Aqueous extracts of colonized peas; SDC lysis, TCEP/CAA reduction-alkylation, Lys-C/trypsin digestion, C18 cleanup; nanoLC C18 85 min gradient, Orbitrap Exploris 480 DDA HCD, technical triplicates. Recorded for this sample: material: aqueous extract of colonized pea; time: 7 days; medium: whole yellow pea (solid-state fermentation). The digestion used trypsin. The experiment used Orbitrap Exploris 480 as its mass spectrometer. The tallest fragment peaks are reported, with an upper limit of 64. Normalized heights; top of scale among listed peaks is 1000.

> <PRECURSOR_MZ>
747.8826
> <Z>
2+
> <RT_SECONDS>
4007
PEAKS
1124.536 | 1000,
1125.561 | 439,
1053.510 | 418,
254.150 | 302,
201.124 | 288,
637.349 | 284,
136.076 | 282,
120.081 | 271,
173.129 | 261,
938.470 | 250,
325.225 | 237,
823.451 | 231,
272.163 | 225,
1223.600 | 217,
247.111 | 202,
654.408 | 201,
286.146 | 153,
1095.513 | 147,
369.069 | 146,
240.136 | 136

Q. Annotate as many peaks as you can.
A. 1124.536 -> y9, 1053.510 -> y8, 254.150 -> b3-H2O, 201.124 -> int TV, 637.349 -> y4, 136.076 -> immonium Y, 173.129 -> int TV-CO, 938.470 -> y7, 823.451 -> y6, 272.163 -> b3, 1223.600 -> y10

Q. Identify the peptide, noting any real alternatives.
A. LGTVADDSVWYLR, probability 99%

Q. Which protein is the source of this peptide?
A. DNA, SC012 (AO090012000708, Q2UC76, Aspergillus oryzae), residues 117 to 129.

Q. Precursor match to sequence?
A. Referenced to the computed m/z of 747.8830, the error is -0.5 ppm.

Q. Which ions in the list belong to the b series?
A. b3.